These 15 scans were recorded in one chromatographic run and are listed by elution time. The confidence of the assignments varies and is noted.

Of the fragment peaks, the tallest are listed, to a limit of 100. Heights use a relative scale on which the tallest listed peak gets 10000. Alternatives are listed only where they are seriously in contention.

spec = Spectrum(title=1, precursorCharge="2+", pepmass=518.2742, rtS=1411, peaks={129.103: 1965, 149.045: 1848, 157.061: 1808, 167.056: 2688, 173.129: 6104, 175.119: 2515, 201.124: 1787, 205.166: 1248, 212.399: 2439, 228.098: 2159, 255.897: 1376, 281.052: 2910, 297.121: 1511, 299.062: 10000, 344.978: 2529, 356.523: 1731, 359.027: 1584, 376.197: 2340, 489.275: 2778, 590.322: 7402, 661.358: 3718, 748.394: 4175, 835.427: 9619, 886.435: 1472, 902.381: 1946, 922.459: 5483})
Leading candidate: LSSSATLNSR, likely
Neutral mass: 1034.534 Da
Fragment matches:
173.129  a2
175.119  y1
201.124  b2
376.197  y3
489.275  y4
590.322  y5
661.358  y6
748.394  y7
835.427  y8
922.459  y9

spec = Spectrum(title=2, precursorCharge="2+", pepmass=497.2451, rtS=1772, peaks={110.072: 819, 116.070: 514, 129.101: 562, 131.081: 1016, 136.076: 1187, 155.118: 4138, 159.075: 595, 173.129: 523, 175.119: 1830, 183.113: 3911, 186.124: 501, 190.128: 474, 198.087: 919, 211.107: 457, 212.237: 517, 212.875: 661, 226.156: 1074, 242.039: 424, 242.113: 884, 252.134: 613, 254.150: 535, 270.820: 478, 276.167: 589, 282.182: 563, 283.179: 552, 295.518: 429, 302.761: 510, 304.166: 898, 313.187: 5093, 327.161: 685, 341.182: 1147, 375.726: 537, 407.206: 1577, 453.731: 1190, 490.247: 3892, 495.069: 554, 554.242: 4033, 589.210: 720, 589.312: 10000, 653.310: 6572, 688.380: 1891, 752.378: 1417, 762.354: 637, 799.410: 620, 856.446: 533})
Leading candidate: SAT[Dehydrated]VVM[Oxidation]MTR, likely; or S[Dehydrated]ATVVM[Oxidation]MTR, long shot
Too few site-determining ions to place the modification firmly.
Neutral mass: 992.476 Da
Fragment matches (first sequence):
131.081  a2
159.075  b2
175.119  y1
242.113  b3
254.150  int(AT[Dehydrated]V)
276.167  y2
282.182  int(T[Dehydrated]VV)
313.187  a4
327.161  y5 2+
341.182  b4
407.206  y3
453.731  y8 2+
490.247  y4-CH4SO
554.242  y4
589.312  y5-CH4SO
653.310  y5
688.380  y6-CH4SO
752.378  y6

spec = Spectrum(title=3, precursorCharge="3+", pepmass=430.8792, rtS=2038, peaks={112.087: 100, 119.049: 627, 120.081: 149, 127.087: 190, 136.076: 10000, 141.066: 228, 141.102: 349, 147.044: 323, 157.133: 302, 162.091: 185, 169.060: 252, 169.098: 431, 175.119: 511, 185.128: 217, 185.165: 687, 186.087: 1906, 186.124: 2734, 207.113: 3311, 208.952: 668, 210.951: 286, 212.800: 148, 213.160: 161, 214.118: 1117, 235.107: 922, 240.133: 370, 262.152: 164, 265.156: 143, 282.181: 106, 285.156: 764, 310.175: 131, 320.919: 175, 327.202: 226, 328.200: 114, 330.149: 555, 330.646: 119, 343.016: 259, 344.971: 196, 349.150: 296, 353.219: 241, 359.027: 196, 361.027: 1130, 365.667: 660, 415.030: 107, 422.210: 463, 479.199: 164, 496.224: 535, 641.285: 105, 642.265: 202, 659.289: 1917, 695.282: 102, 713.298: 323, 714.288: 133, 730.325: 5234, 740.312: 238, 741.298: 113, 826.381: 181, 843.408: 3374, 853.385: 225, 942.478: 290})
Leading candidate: YANVIAYD[Dehydrated]HSR, very likely
Modifications: dehydration on D8
Monoisotopic mass: 1289.6153 Da
Neutral mass: 1289.616 Da
Residues the ladder does not order: Y1-A2, D8-H9
Fragment matches:
112.087  imm R-NH3
136.076  imm Y
157.133  int(IA-CO)
175.119  y1
185.128  int(IA)
185.165  int(VI-CO)
186.087  int(AN)
186.124  int(NV-CO)
207.113  a2
213.160  int(VI)
214.118  int(NV)
235.107  b2
262.152  y2
285.156  int(ANV)
327.202  int(NVI)
330.149  y5 2+
349.150  b3
365.667  y6 2+
422.210  y7 2+
479.199  y4-NH3
496.224  y4
641.285  y5-H2O
642.265  y5-NH3
659.289  y5
713.298  y6-NH3
730.325  y6
826.381  y7-NH3
843.408  y7
942.478  y8

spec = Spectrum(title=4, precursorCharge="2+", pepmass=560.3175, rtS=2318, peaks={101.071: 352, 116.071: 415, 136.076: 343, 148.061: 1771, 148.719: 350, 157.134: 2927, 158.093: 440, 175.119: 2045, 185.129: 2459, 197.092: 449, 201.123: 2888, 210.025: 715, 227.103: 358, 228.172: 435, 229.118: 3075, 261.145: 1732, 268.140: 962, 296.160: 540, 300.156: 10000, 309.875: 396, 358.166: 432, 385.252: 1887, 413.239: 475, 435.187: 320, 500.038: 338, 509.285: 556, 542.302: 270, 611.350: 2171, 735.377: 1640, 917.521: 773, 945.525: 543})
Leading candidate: Q[Ammonia-loss]LAGRPEPLR, long shot
Neutral mass: 1118.620 Da
Fragment matches:
158.093  y1-NH3
175.119  y1
296.160  b3
385.252  y3
509.285  b5
611.350  y5
735.377  b7
917.521  a9
945.525  b9

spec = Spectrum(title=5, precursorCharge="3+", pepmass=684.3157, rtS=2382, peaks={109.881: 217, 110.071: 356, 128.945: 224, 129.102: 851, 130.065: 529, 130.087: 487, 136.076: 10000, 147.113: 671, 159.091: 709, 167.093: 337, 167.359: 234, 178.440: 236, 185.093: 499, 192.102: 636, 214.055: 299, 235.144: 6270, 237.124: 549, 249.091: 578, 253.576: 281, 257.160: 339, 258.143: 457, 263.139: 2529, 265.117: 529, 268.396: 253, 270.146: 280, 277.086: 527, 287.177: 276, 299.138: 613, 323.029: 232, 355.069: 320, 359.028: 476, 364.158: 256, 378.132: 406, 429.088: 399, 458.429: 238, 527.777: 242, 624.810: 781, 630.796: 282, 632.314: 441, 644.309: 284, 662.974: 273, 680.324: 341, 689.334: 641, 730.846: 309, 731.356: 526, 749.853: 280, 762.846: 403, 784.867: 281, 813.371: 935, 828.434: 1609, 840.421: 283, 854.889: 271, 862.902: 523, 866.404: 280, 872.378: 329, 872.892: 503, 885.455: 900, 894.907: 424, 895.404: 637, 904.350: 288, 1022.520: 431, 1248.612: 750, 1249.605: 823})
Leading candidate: VYYTM[Oxidation]EPEH[Carbamidomethyl]PVGNWQK, likely
Neutral mass: 2049.925 Da
Fragment matches:
110.071  imm H
129.102  y1-H2O
130.087  y1-NH3
136.076  imm Y
147.113  y1
159.091  imm W
235.144  a2
237.124  int(YT-CO)
249.091  int(TM[Oxidation])
257.160  y2-H2O
258.143  y2-NH3
263.139  b2
265.117  int(YT)
277.086  int(M[Oxidation]E)
378.132  int(TM[Oxidation]E)
624.810  y10 2+
632.314  y5
680.324  y11-H2O 2+
689.334  y11 2+
730.846  y12-CH4SO 2+
762.846  y12 2+
813.371  y13 2+
828.434  y7
862.902  y14-CH4SO 2+
894.907  y14 2+
895.404  y14 2+ isotope
1022.520  y8
1248.612  y10

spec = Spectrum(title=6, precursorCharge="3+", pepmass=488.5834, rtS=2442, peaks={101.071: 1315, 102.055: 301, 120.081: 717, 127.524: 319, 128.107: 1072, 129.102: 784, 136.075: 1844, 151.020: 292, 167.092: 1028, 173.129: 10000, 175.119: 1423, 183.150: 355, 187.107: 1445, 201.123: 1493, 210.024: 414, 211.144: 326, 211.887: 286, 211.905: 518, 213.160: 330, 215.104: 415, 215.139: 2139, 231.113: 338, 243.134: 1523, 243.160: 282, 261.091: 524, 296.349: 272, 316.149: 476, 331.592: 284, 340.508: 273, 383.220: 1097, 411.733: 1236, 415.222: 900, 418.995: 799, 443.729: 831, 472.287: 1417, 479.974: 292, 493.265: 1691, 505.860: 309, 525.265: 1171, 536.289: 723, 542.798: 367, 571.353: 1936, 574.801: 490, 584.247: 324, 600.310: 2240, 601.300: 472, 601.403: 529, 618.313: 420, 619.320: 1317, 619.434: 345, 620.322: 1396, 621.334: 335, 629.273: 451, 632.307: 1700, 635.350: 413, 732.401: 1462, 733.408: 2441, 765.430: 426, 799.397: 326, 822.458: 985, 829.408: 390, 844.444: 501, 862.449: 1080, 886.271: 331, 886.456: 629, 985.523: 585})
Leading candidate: TVDVYGH[Carbamidomethyl]VTLM[Oxidation]R, likely
Neutral mass: 1462.728 Da
Fragment matches:
136.075  imm Y
173.129  a2
175.119  y1
201.123  b2
316.149  b3
411.733  y7-CH4SO 2+
415.222  b4
443.729  y7 2+
472.287  y4-CH4SO
493.265  y8-CH4SO 2+
525.265  y8 2+
536.289  y4
542.798  y9-CH4SO 2+
571.353  y5-CH4SO
574.801  y9 2+
600.310  y10-CH4SO 2+
632.307  y10 2+
635.350  y5
822.458  y7-CH4SO
886.456  y7
985.523  y8-CH4SO

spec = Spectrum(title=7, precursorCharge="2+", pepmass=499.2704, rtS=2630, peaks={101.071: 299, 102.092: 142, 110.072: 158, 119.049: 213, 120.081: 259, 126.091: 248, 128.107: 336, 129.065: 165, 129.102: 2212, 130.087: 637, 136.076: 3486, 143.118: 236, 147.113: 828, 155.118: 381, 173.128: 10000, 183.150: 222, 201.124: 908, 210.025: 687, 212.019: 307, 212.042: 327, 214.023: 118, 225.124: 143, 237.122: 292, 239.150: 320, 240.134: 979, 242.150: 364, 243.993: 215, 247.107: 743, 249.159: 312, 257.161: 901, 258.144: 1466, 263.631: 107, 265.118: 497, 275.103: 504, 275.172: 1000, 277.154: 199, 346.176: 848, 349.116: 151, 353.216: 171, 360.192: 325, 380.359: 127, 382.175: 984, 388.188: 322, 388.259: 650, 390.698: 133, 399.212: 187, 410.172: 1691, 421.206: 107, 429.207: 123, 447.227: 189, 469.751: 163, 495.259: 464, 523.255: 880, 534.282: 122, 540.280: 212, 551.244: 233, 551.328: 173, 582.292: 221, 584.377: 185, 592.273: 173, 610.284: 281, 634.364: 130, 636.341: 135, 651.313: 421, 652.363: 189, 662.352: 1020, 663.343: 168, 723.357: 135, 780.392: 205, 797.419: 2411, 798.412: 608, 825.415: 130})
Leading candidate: SLYT[Dehydrated]YIQK, likely
Neutral mass: 996.526 Da
Fragment matches:
101.071  imm Q
129.102  y1-H2O
130.087  y1-NH3
136.076  imm Y
147.113  y1
173.128  a2
201.124  b2
242.150  int(IQ)
247.107  int(YT[Dehydrated])
249.159  int(LY-CO)
257.161  y2-H2O
258.144  y2-NH3
275.172  y2
277.154  int(LY)
346.176  b3-H2O
360.192  int(LYT[Dehydrated])
388.259  y3
390.698  y6-NH3 2+
399.212  y6 2+
410.172  int(YT[Dehydrated]Y)
429.207  b4-H2O
447.227  b4
523.255  int(LYT[Dehydrated]Y)
534.282  y4-NH3
551.328  y4
582.292  a5
592.273  b5-H2O
610.284  b5
634.364  y5
723.357  b6
780.392  y6-NH3
797.419  y6

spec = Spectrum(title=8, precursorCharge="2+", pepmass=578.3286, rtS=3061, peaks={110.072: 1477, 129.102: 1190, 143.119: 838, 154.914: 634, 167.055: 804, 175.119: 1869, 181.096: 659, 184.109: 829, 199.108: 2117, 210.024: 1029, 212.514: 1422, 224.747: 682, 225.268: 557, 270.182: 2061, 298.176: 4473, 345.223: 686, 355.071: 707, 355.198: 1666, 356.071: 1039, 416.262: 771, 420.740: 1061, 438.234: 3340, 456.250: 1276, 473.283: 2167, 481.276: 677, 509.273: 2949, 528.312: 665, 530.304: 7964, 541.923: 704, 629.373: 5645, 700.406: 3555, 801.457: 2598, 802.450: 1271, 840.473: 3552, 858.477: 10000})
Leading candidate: [Formyl]-VAVGTAVGGAGLR, very likely
Modifications: formylation on the N-terminus
Monoisotopic mass: 1154.6408 Da
Species: Rattus norvegicus
Neutral mass: 1154.643 Da
Residues the ladder does not order: V1-A2, G11-L12
Fragment matches:
175.119  y1
181.096  b2-H2O
199.108  b2
270.182  a3
298.176  b3
345.223  y3
355.198  b4
416.262  y4
420.740  y10-H2O 2+
438.234  b5-H2O
456.250  b5
473.283  y5
509.273  b6-H2O
530.304  y6
629.373  y7
700.406  y8
801.457  y9
840.473  y10-H2O
858.477  y10

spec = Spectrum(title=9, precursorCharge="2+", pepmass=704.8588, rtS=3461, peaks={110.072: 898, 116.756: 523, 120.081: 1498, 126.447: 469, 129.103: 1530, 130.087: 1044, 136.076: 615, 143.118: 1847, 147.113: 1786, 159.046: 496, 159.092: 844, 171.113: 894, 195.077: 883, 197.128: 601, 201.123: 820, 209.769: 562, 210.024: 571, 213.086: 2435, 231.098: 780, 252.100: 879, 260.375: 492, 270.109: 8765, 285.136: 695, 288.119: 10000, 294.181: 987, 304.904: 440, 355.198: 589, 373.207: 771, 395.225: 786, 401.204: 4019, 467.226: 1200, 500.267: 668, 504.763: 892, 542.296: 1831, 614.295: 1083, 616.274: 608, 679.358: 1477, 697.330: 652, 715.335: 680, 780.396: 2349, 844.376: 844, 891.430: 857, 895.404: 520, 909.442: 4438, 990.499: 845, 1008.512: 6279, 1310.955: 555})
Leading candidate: [Formyl]-TTGIVETHFTFK, very likely
Modifications: formylation on the N-terminus
Monoisotopic mass: 1407.7034 Da
Neutral mass: 1407.703 Da
Residues the ladder does not order: T1-T2
Fragment matches:
110.072  imm H
120.081  imm F
129.103  y1-H2O
130.087  y1-NH3
143.118  int(GI-CO)
147.113  y1
171.113  int(GI)
213.086  b2-H2O
231.098  b2
270.109  b3-H2O
285.136  int(HF)
288.119  b3
294.181  y2
373.207  a4
395.225  y3
401.204  b4
467.226  int(VETH)
500.267  b5
504.763  y8 2+
542.296  y4
679.358  y5
780.396  y6
891.430  y7-H2O
909.442  y7
990.499  y8-H2O
1008.512  y8

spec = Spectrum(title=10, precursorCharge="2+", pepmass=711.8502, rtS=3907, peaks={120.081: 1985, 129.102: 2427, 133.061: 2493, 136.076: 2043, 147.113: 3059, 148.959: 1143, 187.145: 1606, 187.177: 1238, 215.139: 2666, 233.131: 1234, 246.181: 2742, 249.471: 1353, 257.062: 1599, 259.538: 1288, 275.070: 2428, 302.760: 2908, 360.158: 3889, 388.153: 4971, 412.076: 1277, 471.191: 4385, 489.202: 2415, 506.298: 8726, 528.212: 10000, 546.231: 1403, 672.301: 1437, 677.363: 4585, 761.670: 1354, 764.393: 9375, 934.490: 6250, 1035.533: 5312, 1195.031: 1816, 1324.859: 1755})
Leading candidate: [Formyl]-MDITGLSGNPYVK, very likely
Modifications: formylation on the N-terminus
Monoisotopic mass: 1421.6861 Da
Neutral mass: 1421.686 Da
Residues the ladder does not order: M1-D2, G5-L6, G8-N9, P10-Y11
Fragment matches:
129.102  y1-H2O
136.076  imm Y
147.113  y1
187.145  int(IT-CO)
215.139  int(IT)
246.181  y2
257.062  b2-H2O
275.070  b2
360.158  a3
388.153  b3
471.191  b4-H2O
489.202  b4
506.298  y4
528.212  b5-H2O
677.363  y6
764.393  y7
934.490  y9

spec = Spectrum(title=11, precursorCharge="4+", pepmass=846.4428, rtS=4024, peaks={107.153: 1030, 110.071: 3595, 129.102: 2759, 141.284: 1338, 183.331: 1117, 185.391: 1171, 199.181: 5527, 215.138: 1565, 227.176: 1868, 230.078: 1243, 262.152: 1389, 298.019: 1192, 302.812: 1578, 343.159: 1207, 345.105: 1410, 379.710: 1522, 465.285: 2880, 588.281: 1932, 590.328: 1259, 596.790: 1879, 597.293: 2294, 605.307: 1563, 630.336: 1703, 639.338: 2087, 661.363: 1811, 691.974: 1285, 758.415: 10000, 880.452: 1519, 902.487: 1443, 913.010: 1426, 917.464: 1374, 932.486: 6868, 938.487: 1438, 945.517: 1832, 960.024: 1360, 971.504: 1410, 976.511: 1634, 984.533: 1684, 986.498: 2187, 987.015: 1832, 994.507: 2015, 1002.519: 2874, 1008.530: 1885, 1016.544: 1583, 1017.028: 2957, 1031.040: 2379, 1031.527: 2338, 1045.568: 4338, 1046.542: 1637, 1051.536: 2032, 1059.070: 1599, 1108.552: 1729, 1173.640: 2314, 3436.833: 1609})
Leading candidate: IITHPNFNGNTLDND[Carbamidomethyl]IM[Oxidation]LIKLSSPATLNSR, long shot; or IITHPNFNGNTLD[Carbamidomethyl]NDIM[Oxidation]LIKLSSPATLNSR, long shot; or IITHPNFNGNTLDNDIM[Oxidation]LIK[Carbamidomethyl]LSSPATLNSR, long shot
Too few site-determining ions to place the modification firmly.
Neutral mass: 3381.742 Da
Fragment matches (first sequence):
110.071  imm H
199.181  a2
215.138  int(IT)
227.176  b2
230.078  int(DN)
262.152  y2
343.159  int(LDN)
379.710  y7 2+
465.285  b4
590.328  y5
596.790  b11-NH3 2+
597.293  b11-NH3 2+ isotope
605.307  b11 2+
661.363  y6
758.415  y7
932.486  y9
976.511  b9-H2O
994.507  b9
1031.040  y18 2+
1045.568  y10
1108.552  b10

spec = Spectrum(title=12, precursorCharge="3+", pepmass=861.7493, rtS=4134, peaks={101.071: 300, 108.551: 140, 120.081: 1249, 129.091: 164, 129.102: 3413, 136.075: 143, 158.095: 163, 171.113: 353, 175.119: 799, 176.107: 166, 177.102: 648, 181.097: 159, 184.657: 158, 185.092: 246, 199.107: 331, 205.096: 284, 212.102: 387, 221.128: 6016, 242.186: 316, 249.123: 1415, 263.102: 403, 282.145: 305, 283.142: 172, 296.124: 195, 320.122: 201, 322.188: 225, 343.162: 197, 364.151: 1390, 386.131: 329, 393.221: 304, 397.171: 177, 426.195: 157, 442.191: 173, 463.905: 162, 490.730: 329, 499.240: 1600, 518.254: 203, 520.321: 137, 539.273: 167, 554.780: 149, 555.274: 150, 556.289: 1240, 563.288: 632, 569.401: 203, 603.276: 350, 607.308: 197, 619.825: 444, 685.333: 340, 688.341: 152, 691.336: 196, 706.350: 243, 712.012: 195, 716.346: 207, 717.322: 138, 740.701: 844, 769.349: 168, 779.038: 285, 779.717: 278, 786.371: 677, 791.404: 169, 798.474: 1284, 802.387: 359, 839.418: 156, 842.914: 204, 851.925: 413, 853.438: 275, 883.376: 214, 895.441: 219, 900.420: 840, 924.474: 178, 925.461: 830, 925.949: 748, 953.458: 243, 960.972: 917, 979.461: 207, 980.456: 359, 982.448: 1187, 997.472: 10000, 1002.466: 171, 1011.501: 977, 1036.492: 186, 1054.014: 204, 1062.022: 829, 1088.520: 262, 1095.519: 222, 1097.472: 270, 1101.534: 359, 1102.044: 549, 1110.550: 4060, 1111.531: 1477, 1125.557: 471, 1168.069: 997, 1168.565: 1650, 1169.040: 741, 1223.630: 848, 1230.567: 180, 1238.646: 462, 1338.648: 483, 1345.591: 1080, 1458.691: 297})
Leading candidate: TFDPTTAFVVEDLKPNTEYAFR + a sodium ion in place of a proton (+21.982 Da) (site open), very likely
Neutral mass: 2582.226 Da
Fragment matches:
120.081  imm F
136.075  imm Y
158.095  y1-NH3
171.113  int(PT-CO)
175.119  y1
181.097  int(PT-H2O)
199.107  int(PT)
212.102  int(PN)
221.128  a2
242.186  int(LK)
249.123  b2
263.102  int(FD)
322.188  y2
343.162  y5 2+
364.151  b3
393.221  y3
442.191  int(PNTE)
490.730  y8-NH3 2+
499.240  y8 2+
554.780  y9-NH3 2+
556.289  y4
563.288  y9 2+
619.825  y10 2+
685.333  y5
688.341  y11 2+
740.701  y19 3+
769.349  y6-NH3
786.371  y6
802.387  y13 2+
842.914  y14-H2O 2+
851.925  y14 2+
900.420  y7
925.461  y15 2+
960.972  y16 2+
979.461  y8-H2O
980.456  b9
997.472  y8
1011.501  y17 2+
1062.022  y18 2+
1101.534  y19-H2O 2+
1102.044  y19-NH3 2+
1110.550  y19 2+
1125.557  y9
1168.069  y20 2+
1168.565  y20 2+ isotope
1238.646  y10
1345.591  b12
1458.691  b13

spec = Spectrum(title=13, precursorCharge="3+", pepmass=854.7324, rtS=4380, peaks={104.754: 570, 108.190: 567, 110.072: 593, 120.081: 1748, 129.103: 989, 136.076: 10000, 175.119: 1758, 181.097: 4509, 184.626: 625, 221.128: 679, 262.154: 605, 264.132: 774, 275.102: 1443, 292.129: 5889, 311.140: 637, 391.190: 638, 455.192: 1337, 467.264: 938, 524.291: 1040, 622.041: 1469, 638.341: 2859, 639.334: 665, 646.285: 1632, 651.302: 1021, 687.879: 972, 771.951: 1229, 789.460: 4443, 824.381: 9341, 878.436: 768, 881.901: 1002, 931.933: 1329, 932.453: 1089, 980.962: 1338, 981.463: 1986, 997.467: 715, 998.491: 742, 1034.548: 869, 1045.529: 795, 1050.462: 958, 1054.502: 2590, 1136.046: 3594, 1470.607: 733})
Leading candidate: YQYFVVDPMAEYNMPQYILR and a sodium ion in place of a proton (+21.982 Da), position not fixed by the fragments, toss-up
Neutral mass: 2561.175 Da
Fragment matches:
120.081  imm F
136.076  imm Y
175.119  y1
264.132  a2
275.102  b2-NH3
292.129  b2
311.140  int(YF)
455.192  b3
789.460  y6
824.381  y13 2+
881.901  y14 2+
980.962  y16 2+
981.463  y16 2+ isotope
1034.548  y8
1054.502  y17 2+
1136.046  y18 2+

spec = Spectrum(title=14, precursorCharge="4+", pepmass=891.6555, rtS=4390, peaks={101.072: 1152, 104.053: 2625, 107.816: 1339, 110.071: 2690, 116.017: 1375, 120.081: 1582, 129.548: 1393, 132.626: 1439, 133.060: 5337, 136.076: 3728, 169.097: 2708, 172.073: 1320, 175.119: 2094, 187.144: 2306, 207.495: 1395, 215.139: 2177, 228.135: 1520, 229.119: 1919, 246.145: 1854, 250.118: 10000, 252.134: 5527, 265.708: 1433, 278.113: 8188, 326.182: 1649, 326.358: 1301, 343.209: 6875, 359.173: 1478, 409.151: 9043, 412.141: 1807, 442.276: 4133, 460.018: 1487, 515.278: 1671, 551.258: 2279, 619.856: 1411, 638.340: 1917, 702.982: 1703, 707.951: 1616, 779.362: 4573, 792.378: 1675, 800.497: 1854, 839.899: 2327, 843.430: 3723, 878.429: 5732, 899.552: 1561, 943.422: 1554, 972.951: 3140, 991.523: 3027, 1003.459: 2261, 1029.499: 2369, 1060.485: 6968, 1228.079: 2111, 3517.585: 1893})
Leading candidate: NYMVQTEDQYSFIHEALLEAVGC[Carbamidomethyl]GNTEVPAR, carrying a sodium ion in place of a proton (+21.982 Da) at an undetermined site, toss-up
Neutral mass: 3562.593 Da
Fragment matches:
101.072  imm Q
104.053  imm M
110.071  imm H
120.081  imm F
136.076  imm Y
169.097  int(PA)
172.073  int(GN)
175.119  y1
228.135  int(VQ)
229.119  int(EV)
250.118  a2
278.113  b2
326.182  y3-NH3
343.209  y3
359.173  int(MVQ)
409.151  b3
442.276  y4
839.899  y16 2+
843.430  y8
943.422  b15 2+
972.951  y18 2+
1003.459  y9
1029.499  y19 2+
1060.485  y10
1228.079  y22 2+

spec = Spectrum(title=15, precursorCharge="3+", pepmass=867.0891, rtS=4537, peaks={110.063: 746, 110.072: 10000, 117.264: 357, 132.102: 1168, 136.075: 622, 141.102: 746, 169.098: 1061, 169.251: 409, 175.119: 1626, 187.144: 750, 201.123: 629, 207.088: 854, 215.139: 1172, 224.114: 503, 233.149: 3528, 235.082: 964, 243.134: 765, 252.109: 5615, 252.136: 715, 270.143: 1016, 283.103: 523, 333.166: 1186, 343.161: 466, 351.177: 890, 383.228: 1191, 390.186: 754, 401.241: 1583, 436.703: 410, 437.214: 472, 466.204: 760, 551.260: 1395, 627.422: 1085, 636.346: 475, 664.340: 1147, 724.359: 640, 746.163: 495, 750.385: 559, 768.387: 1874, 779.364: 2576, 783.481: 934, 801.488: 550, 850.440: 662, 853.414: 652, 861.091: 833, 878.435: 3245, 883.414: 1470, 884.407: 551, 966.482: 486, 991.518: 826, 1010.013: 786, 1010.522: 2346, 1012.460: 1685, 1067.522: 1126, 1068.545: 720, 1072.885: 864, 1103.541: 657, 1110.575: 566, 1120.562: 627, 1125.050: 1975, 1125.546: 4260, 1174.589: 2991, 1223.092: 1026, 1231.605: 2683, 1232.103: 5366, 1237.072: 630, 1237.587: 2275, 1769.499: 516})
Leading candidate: none found
Neutral mass: 2598.245 Da

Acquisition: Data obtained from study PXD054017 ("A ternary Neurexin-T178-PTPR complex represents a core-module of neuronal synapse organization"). Species listed for the study: Mus musculus and Rattus norvegicus. Sample conditions: genotype: T178B knockdown (shRNA); treatment: affinity purification with anti-PTPRS; method: Q Exactive HF-X, HCD top25. Enzyme used for proteolysis: trypsin.